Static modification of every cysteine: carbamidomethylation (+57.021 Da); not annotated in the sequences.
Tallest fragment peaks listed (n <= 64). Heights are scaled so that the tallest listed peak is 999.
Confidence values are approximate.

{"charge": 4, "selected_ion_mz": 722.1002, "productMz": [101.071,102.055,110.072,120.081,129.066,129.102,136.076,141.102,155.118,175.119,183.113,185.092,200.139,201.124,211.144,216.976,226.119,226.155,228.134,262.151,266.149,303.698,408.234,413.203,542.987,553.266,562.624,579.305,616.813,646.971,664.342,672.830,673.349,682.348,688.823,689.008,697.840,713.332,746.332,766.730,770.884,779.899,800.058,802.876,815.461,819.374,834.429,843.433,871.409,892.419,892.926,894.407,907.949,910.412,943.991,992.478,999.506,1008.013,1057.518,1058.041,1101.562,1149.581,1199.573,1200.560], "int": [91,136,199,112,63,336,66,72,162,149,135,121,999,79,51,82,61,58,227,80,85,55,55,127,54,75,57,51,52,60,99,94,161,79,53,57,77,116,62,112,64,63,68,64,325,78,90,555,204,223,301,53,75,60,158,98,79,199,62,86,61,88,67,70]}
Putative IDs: no peptide assigned
Observed mass: 2884.372 Da

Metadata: Organism: Homo sapiens. Sample conditions: material: cultured cells (cell line). Source instrument: Q Exactive HF.